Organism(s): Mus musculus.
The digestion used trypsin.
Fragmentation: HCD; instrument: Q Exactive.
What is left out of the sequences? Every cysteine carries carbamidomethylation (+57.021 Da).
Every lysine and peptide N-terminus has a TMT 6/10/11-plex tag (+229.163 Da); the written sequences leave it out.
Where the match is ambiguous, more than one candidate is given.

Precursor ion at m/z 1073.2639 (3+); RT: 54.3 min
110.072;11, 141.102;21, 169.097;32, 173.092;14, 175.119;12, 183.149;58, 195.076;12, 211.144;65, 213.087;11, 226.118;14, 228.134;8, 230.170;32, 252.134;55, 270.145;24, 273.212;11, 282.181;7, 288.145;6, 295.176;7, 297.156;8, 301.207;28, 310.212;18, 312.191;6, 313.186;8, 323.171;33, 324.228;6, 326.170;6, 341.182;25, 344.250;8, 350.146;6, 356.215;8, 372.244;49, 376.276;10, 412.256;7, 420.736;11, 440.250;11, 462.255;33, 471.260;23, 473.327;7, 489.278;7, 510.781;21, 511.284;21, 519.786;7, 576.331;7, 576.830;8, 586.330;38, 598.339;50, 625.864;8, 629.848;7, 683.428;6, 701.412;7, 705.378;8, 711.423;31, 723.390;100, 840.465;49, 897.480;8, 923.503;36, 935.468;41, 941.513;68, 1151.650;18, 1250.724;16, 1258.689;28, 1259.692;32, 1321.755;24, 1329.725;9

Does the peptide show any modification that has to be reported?
None to report.

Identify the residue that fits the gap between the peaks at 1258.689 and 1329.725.
A difference of 71.036 is observed; it matches alanine (A), residue mass 71.037.

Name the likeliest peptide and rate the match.
  AAPELETPLVAPATAVQAPLLPDHPATAAR (99%)

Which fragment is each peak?
imm(H) at 110.072; internal AP-28 at 141.102; internal AP at 169.097; internal AT at 173.092; y1 at 175.119; internal PL-28 at 183.149; internal PL at 211.144; internal PD at 213.087; internal VQ at 228.134; tag ion at 230.170; internal PAT-18 at 252.134; internal PAT at 270.145; a1 at 273.212; internal APL at 282.181; internal QAP at 297.156; b1 at 301.207; internal PLV at 310.212; internal TPL at 312.191; internal PLL at 324.228; internal LPD at 326.170; internal APAT at 341.182; a2 at 344.250; internal PDH at 350.146; b2 at 372.244; internal PATAV at 440.250; y5 at 489.278; y6 at 586.330; b4 at 598.339; y12^2 at 629.848; a5 at 683.428; y7-18 at 705.378; b5 at 711.423; y7 at 723.390; b6 at 840.465; b7-18 at 923.503; y9 at 935.468; b7 at 941.513; b9 at 1151.650; b10 at 1250.724; y12 at 1258.689; y12 iso1 at 1259.692; b11 at 1321.755; y13 at 1329.725

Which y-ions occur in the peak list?
y1, y5, y6, y7, y9, y12 and y13.

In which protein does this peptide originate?
Proline rich basic protein 1 (Prob1, A0A087WR45), residues 809 to 838.

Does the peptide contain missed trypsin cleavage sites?
No, none.